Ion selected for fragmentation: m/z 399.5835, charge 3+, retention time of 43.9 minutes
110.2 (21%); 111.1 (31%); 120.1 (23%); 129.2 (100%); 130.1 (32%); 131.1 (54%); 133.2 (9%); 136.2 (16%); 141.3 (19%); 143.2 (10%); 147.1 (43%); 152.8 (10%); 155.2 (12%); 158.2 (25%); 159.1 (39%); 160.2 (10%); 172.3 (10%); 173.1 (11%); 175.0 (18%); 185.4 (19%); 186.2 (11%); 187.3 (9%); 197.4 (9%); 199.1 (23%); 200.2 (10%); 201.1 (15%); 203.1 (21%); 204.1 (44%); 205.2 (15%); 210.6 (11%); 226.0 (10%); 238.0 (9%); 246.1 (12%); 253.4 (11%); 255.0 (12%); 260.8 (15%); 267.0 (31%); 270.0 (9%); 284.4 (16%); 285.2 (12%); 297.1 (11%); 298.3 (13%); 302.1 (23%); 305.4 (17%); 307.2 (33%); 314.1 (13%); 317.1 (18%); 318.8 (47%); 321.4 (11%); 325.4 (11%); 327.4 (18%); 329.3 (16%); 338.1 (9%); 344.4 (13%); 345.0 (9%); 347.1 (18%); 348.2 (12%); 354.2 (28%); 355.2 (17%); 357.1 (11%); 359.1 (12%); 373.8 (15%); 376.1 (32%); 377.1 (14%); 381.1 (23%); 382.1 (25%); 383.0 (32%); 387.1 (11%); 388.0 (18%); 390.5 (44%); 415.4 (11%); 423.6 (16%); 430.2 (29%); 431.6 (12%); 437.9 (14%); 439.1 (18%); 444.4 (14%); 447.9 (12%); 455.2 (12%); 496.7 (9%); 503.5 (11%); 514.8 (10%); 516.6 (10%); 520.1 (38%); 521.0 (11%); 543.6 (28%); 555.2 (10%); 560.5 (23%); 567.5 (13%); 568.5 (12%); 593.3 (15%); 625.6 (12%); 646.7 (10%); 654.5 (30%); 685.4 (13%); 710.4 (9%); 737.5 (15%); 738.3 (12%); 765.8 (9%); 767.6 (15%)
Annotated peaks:
y1 147.1
y2 204.1
y4 430.2
y9++ 520.1
b2 159.1
b4 444.4
b6 654.5
b7 767.6
y1-H2O 129.2
b6-H2O++ 318.8
a2 131.1
ID: SAERPLIILGK
Match probability: 99%
Molecular formula: C54H97N15O15; Bond coverage: 6 of 10; Order taken from the database: S1-A2, E3-R4, P5-L6

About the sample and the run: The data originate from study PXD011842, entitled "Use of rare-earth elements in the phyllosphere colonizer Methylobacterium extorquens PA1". This sample is of Methylorubrum extorquens PA1 origin. Sample conditions: strain: PA1; material: bacterial cells; setting: in planta (Arabidopsis thaliana phyllosphere). Enzyme: trypsin. Note that the data were acquired on Orbitrap Fusion with HCD fragmentation. Fragments were measured at unit resolution, so match them within 0.5 m/z.